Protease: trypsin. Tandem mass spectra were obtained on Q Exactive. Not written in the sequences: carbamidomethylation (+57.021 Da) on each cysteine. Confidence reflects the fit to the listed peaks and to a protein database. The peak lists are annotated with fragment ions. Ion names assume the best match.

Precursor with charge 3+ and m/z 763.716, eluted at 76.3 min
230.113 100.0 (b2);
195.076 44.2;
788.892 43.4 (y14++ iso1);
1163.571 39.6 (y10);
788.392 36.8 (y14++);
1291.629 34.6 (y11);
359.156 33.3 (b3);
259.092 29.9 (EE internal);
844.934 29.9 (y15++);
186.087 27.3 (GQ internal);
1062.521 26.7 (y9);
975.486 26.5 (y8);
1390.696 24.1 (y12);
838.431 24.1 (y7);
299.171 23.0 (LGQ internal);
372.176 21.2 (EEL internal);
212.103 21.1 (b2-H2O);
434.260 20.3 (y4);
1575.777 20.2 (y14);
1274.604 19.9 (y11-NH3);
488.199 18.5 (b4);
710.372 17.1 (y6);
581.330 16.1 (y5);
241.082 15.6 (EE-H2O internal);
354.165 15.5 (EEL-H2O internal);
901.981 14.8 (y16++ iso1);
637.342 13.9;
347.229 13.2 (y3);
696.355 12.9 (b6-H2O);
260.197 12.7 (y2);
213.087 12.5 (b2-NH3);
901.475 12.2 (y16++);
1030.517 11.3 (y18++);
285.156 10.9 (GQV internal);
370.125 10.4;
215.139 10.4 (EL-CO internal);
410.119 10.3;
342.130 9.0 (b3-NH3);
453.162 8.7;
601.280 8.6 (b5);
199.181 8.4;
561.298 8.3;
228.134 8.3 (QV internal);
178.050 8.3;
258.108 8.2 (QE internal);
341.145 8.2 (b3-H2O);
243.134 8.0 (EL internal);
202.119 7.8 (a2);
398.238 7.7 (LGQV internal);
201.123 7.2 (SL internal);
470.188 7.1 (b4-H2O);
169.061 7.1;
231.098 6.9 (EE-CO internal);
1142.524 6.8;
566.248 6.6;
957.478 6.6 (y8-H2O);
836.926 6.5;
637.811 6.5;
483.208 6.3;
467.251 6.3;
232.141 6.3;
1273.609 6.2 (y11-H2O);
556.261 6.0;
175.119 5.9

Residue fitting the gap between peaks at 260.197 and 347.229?
Delta = 87.032; match: serine (S) (residue mass 87.032).

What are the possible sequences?
TQEELLGQVQTSHQEFSSLK
Estimated confidence: 0.99

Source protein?
Programmed cell death 6-interacting protein (pdcd6ip, A0A8P4KID1), residues 625 to 644.

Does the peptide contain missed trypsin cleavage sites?
No, none.

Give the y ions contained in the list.
y2, y3, y4, y5, y6, y7, y8, y9, y10, y11, y12, y14, y15, y16 and y18.